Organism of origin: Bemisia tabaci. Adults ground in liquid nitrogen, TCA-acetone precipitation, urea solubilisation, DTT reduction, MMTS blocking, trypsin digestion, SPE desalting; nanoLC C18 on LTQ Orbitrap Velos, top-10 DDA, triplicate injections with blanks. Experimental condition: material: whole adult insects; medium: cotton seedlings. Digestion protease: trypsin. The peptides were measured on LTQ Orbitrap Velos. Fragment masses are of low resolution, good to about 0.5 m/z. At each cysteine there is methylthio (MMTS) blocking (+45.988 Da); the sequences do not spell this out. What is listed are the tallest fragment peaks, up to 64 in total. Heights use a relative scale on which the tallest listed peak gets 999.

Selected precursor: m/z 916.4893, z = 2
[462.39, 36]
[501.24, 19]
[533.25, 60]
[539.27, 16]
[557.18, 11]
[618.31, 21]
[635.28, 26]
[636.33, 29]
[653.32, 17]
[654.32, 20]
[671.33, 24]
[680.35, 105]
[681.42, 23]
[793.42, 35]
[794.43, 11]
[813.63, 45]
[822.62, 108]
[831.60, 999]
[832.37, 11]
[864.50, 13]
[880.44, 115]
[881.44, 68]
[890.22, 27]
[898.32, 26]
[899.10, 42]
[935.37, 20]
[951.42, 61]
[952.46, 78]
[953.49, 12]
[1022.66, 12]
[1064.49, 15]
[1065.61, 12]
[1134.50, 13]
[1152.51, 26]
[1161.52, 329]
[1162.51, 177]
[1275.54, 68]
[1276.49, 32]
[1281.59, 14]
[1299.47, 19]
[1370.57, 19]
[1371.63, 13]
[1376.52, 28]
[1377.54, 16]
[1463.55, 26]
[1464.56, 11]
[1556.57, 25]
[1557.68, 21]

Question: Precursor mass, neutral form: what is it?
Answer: M = (m/z − 1.00728) × 2 = 1830.964 Da.

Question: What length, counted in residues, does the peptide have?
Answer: 17 residues in total.

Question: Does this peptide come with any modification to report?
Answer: No, none.

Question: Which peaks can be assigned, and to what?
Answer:
| m/z | ion |
|---|---|
| 462.39 | y3 +WTR |
| 533.25 | y4 +A |
| 680.35 | y5 +F |
| 793.42 | y6 +I |
| 880.44 | y7 +S |
| 951.42 | y8 +A |
| 1161.52 | y10 +PI |
| 1275.54 | y11 +N |
| 1376.52 | y12 +T |
| 1463.55 | y13 +S |
| 831.60 | y15++ +PT |
| 671.33 | b7 |
| 952.46 | b10 +PIA |
| 1152.51 | b12 +SI |
| 1556.57 | b15 +FAW |
| 822.62 | y15-H2O++ |
| 654.32 | b7-NH3 |
| 935.37 | b10-NH3 |
| 681.42 | y5 13C |
| 794.43 | y6 13C |
| 953.49 | b10 13C |
| 1162.51 | y10 13C |
| 1276.49 | y11 13C |
| 1377.54 | y12 13C |
| 1464.56 | y13 13C |
| 1557.68 | b15 13C |

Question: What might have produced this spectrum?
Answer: GLPTSTNPIASIFAWTR
Reliability: 99%

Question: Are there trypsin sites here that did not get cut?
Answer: There are none.